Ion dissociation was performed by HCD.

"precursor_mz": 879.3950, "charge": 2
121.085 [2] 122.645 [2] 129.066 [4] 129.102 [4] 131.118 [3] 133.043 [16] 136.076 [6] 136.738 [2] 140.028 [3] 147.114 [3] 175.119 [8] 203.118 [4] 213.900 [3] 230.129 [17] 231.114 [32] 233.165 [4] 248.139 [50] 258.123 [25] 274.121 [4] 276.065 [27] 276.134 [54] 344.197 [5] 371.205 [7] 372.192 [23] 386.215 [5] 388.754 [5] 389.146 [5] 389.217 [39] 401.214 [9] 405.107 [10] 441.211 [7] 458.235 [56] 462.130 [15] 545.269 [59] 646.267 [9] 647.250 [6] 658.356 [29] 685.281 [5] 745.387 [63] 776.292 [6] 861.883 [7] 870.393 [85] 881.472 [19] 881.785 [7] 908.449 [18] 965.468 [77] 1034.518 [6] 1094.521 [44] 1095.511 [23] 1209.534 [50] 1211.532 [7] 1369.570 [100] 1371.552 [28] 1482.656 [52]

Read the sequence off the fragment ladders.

The precursor has m/z 879.3950 and charge 2+, which gives a neutral mass of 1756.775 Da.

y-ion ladder, read starting at the C-terminus, from H2O plus a proton (19.018):
y1 175.119: +156.101 = R
y3 401.214: +226.095 = a gap, perhaps E + P
y4 458.235: +57.021 = G
y5 545.269: +87.034 = S
y6 658.356: +113.087 = L/I
y7 745.387: +87.031 = S
y8 908.449: +163.062 = Y
y9 965.468: +57.019 = G
y10 1094.521: +129.053 = E
y11 1209.534: +115.013 = D
y12 1369.570: +160.036 = C(+57.02)
y13 1482.656: +113.086 = L/I
Subtracting the last y ion from MH+: 275.13 = a gap, perhaps F + Q, or K + M(+15.99)

For the b series, read from the N-terminus and start from a proton (1.007):
b2 276.134: +275.127 = a gap, perhaps F + Q, or K + M(+15.99)
b3 389.217: +113.083 = L/I

These singly charged ions give only part of the sequence: <275.127>LC[Carbamidomethyl]DEGYSLSG<226.095>R. L is written for L/I.

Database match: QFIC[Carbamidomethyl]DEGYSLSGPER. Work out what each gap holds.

- QF: calculated 275.127, observed 275.127
- PE: calculated 226.095, observed 226.095
Its calculated mass is 1756.773 Da, and the precursor gives 1756.775.

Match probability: 99%
Annotation: 175.119 y1; 401.214 y3; 458.235 y4; 545.269 y5; 658.356 y6; 745.387 y7; 908.449 y8; 965.468 y9; 1094.521 y10; 1209.534 y11; 1369.570 y12; 685.281 y12^2+; 1482.656 y13; 276.134 b2; 389.217 b3; 441.211 y4-NH3; 258.123 b2-H2O; 371.205 b3-H2O; 372.192 b3-NH3; 646.267 b5-H2O; 647.250 b5-NH3; 776.292 b6-NH3; 248.139 a2; 870.393 parent-H2O^2+; 274.121 int(IC[Carbamidomethyl]); 276.065 int(C[Carbamidomethyl]D); 389.146 int(IC[Carbamidomethyl]D); 405.107 int(C[Carbamidomethyl]DE); 462.130 int(C[Carbamidomethyl]DEG); 133.043 C(cam) immonium; 136.076 Y immonium